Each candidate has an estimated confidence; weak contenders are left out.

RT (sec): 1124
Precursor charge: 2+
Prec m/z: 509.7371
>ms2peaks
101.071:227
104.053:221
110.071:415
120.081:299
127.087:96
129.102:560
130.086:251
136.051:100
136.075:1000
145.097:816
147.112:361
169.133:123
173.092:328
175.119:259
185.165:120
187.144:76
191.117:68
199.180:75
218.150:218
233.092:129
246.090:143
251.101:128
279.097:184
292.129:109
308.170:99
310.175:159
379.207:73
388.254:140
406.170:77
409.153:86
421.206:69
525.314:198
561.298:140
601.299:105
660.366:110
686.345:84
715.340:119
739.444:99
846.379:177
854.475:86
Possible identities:
1. TAMNYQYK	0.99
Elemental formula: C45H67N11O14S | Calculated monoisotopic mass: 1017.4590 Da | Mass error: +0.7 ppm | Bonds covered: 5 of 7 | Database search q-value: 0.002 | Neutral mass: 1017.460 Da | Order taken from the database: T1-A2, Y5-Q6
Ion assignments: 136.075 -> imm. Y | 145.097 -> a2 | 129.102 -> y1-H2O | 147.112 -> y1 | 173.092 -> b2 | 130.086 -> y1-NH3 | 101.071 -> imm. Q | 104.053 -> imm. M | 846.379 -> y6 | 310.175 -> y2 | 246.090 -> int. MN | 715.340 -> y5 | 292.129 -> int. YQ | 601.299 -> y4 | 409.153 -> int. MNY | 406.170 -> int. NYQ | 421.206 -> y3-NH3

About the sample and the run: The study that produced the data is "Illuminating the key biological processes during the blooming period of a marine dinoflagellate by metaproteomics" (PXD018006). Material from Prorocentrum donghaiense was analysed. Digestion protease: trypsin. Measured on Q Exactive HF (HCD).